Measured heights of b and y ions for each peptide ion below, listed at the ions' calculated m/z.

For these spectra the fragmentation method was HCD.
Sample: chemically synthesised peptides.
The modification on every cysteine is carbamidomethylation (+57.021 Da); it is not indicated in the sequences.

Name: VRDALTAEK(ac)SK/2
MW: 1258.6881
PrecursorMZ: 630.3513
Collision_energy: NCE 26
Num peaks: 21
147.113 47 y1
234.145 100 y2
256.177 20 b2
371.204 36 b3
404.250 76 y3
442.241 6 b4
513.783 21 b9++
533.293 24 y4
555.325 39 b5
557.299 16 b10++
580.817 7 y10++
604.330 30 y5
656.373 35 b6
705.378 33 y6
727.410 33 b7
818.462 7 y7
856.452 94 b8
889.499 21 y8
1004.526 38 y9
1026.558 90 b9
1113.590 57 b10

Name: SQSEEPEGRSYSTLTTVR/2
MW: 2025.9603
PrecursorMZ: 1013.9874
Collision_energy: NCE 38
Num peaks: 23
175.119 89 y1
216.098 71 b2
274.187 13 y2
303.130 21 b3
375.235 11 y3
432.173 10 b4
476.283 13 y4
561.215 6 b5
589.367 9 y5
592.325 3 y10++
620.836 72 y11++
690.414 11 y6
733.884 100 y13++
777.446 18 y7
798.405 39 y14++
862.926 3 y15++
906.442 10 y16++
940.510 18 y8
970.471 2 y17++
1000.433 14 b9
1027.542 34 y9
1250.528 3 b11
1438.608 5 b13

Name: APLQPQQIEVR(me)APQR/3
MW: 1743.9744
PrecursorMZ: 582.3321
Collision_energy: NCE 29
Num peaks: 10
169.097 6 b2
282.181 4 b3
370.730 4 y6++
410.240 8 b4
555.823 2 y9++
619.852 2 y10++
668.378 100 y11++
732.408 20 y12++
788.950 22 y13++
837.476 2 y14++

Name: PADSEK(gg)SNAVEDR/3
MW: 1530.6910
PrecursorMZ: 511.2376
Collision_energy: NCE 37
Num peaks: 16
169.097 29 b2
175.119 58 y1
284.124 32 b3
290.146 46 y2
371.156 17 b4
371.672 3 b6++
419.188 77 y3
472.209 10 b8++
500.199 19 b5
516.757 4 y8++
518.257 100 y4
589.294 93 y5
703.337 50 y6
790.369 74 y7
829.369 7 b7
1032.507 9 y8

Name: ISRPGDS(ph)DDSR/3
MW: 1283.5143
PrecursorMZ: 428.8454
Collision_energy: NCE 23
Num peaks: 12
175.119 1 y1
201.123 3 b2
262.151 11 y2
357.224 4 b3
377.178 3 y3
464.656 5 y8++
492.205 1 y4
512.193 1 b9++
542.706 10 y9++
586.222 100 y10++
626.326 1 b6
928.304 3 y8

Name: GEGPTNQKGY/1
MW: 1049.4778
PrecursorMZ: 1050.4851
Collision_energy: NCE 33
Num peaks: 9
367.198 44 y3
495.256 20 y4
556.236 36 b6
609.299 69 y5
684.295 55 b7
807.400 27 y7
812.390 26 b8
864.421 100 y8
869.411 52 b9

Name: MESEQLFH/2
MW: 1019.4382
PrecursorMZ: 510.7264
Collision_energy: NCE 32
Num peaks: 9
156.077 100 y1
261.090 56 b2
303.145 88 y2
348.122 7 b3
416.229 28 y3
544.288 11 y4
673.330 15 y5
760.362 88 y6
889.405 36 y7

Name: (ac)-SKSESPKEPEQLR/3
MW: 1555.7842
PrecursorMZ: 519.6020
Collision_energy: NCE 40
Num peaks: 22
175.119 16 y1
258.145 3 b2
288.203 5 y2
321.682 12 y5++
345.177 4 b3
416.262 19 y3
450.251 2 y7++
458.225 1 b8++
474.219 3 b4
498.777 6 y8++
542.293 3 y9++
545.304 18 y4
561.251 5 b5
571.272 1 b10++
642.357 100 y5
650.331 4 y11++
658.304 8 b6
771.400 24 y6
786.399 1 b7
899.495 8 y7
996.547 7 y8
1083.579 2 y9

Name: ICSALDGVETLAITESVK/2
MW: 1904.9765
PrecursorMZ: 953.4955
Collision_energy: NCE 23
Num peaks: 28
147.113 4 y1
274.122 53 b2
333.213 13 y3
361.154 10 b3
432.191 47 b4
462.256 12 y4
545.275 35 b5
563.304 46 y5
660.302 47 b6
676.388 28 y6
717.324 10 b7
747.425 44 y7
816.392 50 b8
816.938 13 y16++
860.509 21 y8
896.953 19 y17++
961.556 43 y9
1046.482 9 b10
1090.599 100 y10
1159.566 12 b11
1189.667 19 y11
1230.604 12 b12
1246.689 68 y12
1343.688 10 b13
1361.716 71 y13
1474.800 26 y14
1545.837 10 y15
1632.869 25 y16

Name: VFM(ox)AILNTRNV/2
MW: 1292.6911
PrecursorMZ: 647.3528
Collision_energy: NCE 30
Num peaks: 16
118.086 5 y1
247.144 18 b2
388.230 4 y3
394.180 32 b3
465.217 32 b4
489.278 14 y4
524.284 14 y9++
578.301 10 b5
597.819 7 y10++
603.321 53 y5
691.385 4 b6
716.405 100 y6
829.489 43 y7
900.526 72 y8
1047.562 30 y9
1062.576 4 b9

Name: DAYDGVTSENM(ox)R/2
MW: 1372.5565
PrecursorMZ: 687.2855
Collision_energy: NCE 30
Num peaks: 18
175.119 7 y1
187.071 20 b2
322.154 2 y2
350.135 11 b3
377.163 2 y6++
436.197 10 y3
465.162 7 b4
522.183 10 b5
565.240 8 y4
594.253 4 y10++
621.251 5 b6
652.272 29 y5
722.299 2 b7
753.320 100 y6
852.388 13 y7
909.409 37 y8
1024.436 38 y9
1187.500 3 y10

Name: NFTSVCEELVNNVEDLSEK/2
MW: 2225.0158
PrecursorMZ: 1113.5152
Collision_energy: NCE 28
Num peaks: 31
147.113 10 y1
262.119 37 b2
276.155 7 y2
363.187 37 y3
450.198 7 b4
476.271 13 y4
549.267 8 b5
591.298 22 y5
709.297 6 b6
720.341 29 y6
819.409 13 y7
838.340 4 b7
839.385 5 y14++
888.920 2 y15++
933.452 21 y8
967.383 11 b8
982.959 6 y17++
1047.495 100 y9
1056.494 1 y18++
1080.467 15 b9
1146.564 55 y10
1179.535 12 b10
1259.648 32 y11
1293.578 2 b11
1388.690 22 y12
1407.621 1 b12
1506.689 4 b13
1517.733 19 y13
1677.764 29 y14
1776.832 3 y15
1863.843 5 b16

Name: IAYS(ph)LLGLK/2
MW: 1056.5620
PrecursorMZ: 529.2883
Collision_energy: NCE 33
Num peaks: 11
147.113 71 y1
185.128 100 b2
260.197 19 y2
317.218 68 y3
430.302 35 y4
437.228 20 y7++
472.746 9 y8++
543.386 23 y5
710.385 35 y6
873.448 24 y7
944.485 68 y8